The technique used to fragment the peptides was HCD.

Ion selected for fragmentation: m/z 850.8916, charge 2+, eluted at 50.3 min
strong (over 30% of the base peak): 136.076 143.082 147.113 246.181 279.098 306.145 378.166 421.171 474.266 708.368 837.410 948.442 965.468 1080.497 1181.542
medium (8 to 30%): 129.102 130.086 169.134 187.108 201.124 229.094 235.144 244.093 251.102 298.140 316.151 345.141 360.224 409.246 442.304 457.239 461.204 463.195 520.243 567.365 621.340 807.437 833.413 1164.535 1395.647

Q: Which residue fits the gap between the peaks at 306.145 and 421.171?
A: They sit 115.026 apart, and that matches aspartate (D) (residue mass 115.027).

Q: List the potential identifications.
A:
1. [Carbamyl]-VYDVTDQESFNNVK (prob. 99%)

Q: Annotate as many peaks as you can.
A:
147.113 y1
246.181 y2
360.224 y3
474.266 y4
621.340 y5
708.368 y6
837.410 y7
965.468 y8
1080.497 y9
1181.542 y10
1395.647 y12
143.082 b1
306.145 b2
421.171 b3
520.243 b4
129.102 y1-H2O
130.086 y1-NH3
457.239 y4-NH3
948.442 y8-NH3
201.124 internal VT
229.094 internal NN
244.093 internal DQ
251.102 internal YD-CO
279.098 internal YD
298.140 internal DVT-H2O
316.151 internal DVT
345.141 internal TDQ
378.166 internal YDV
463.195 internal SFNN
136.076 Y immonium

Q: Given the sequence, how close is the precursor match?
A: Calculated m/z: 850.8917; error: -0.2 ppm.